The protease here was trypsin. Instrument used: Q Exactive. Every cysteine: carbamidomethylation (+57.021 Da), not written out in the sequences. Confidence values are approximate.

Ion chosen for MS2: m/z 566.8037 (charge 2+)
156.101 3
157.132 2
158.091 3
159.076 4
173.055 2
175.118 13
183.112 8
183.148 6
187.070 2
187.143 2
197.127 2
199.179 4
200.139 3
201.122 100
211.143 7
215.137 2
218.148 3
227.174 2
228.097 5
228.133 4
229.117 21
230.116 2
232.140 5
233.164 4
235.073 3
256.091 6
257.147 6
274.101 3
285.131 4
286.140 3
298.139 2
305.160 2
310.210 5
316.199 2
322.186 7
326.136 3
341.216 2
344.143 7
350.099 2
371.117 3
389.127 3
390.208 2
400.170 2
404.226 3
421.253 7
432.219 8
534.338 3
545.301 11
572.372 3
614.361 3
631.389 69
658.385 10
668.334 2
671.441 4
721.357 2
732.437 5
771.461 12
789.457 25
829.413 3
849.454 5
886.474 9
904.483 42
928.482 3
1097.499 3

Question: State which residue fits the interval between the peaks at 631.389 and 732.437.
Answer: Gap of 101.048 observed, consistent with residue mass 101.048 for threonine (T).

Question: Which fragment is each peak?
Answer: 158.09 = y1-NH3; 159.08 = int. GT; 173.06 = int. DG; 175.12 = y1; 183.15 = int. PI-CO; 201.12 = a2; 211.14 = int. PI; 229.12 = b2; 256.09 = int. DGT-H2O; 274.10 = int. DGT; 286.14 = int. LDG; 305.16 = y2-NH3; 310.21 = int. PIV; 316.20 = y5^2+; 322.19 = y2; 326.14 = b3-H2O; 344.14 = b3; 404.23 = y3-NH3; 421.25 = y3; 534.34 = y4; 614.36 = y5-NH3; 631.39 = y5; 732.44 = y6; 789.46 = y7; 886.47 = y8-H2O; 904.48 = y8

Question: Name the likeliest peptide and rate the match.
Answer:
  DLDGTPIVFR	confident

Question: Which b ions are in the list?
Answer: b2 and b3.

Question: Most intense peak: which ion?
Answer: m/z 201.122 is identified as a2, representing the first 2 residues (DL), charge 1+, minus CO.

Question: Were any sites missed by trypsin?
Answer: No missed sites.